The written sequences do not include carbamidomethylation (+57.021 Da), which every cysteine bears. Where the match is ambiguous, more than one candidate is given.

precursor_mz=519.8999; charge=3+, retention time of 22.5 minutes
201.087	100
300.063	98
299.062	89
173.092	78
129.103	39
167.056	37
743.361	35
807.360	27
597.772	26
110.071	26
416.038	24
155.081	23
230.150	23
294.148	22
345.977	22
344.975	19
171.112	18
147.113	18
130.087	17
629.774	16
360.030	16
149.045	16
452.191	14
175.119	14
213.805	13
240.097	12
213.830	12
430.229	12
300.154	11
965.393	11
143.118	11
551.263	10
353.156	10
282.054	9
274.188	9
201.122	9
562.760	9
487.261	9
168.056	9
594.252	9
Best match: AEVAAGDHPTDAEM[Oxidation]K
Confidence in the match: very likely
Theoretical neutral mass: 1556.6777 Da | Error: +0.1 ppm | Bonds covered: 6 of 14 | Protein: Peptidyl-prolyl cis-trans isomerase FKBP4 (Fkbp4, P30416) | Precursor neutral mass: 1556.678 Da | Stretches of unproven order: A1-E2, A5-H8, P9-E13
Marked peaks:
110.071 → imm(H)
129.103 → y1-H2O
130.087 → y1-NH3
147.113 → y1
173.092 → a2
201.087 → b2
230.150 → y2-CH4SO
294.148 → y2
300.154 → b3
430.229 → y4-CH4SO
594.252 → y11 2+
597.772 → y12-CH4SO 2+
629.774 → y12 2+
743.361 → y7-CH4SO
807.360 → y7

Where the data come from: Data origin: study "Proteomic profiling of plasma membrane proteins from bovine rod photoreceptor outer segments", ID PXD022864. Species listed for the study: Bos taurus and Mus musculus. Sample conditions: material: retina serial section; section number: 6. Enzymatic digestion was performed using trypsin. Measured on Q Exactive HF (HCD).